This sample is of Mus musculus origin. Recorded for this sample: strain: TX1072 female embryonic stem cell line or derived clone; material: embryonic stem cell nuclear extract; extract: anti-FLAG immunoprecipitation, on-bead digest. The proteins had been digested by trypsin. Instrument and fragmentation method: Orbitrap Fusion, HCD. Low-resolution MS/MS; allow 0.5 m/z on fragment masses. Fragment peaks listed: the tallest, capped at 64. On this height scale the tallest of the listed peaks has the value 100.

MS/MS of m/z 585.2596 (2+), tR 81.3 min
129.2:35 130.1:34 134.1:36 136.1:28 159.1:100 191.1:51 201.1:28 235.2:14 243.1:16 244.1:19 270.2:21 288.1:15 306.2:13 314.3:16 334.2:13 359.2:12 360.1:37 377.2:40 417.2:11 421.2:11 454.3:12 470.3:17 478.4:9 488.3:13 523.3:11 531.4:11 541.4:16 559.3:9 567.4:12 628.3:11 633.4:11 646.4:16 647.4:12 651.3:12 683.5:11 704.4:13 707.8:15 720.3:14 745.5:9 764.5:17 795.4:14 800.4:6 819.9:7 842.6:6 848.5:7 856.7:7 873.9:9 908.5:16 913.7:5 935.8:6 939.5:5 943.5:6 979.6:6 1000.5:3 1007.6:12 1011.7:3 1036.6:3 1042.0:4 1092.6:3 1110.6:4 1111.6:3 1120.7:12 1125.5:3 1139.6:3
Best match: SSLEAASFWGD (0.99)
Modified residues: none | Elemental formula: C52H72N12O19 | Calculated mass: 1168.5037 Da | Explained intensity: 43% | Bond coverage: 8 of 10 | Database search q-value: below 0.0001 | Taxon: Mus musculus | Measured neutral mass: 1168.505 Da
What each peak is: y_1 = 134.1 | W immonium = 159.1 | y_2 = 191.1 | b_3-H2O = 270.2 | b_3 = 288.1 | y_3-H2O = 359.2 | y_3-NH3 = 360.1 | y_3 = 377.2 | b_4 = 417.2 | b_5-H2O = 470.3 | b_5 = 488.3 | b_6-H2O = 541.4 | b_6 = 559.3 | b_7-H2O = 628.3 | b_7 = 646.4 | b_9 = 979.6 | b_10 = 1036.6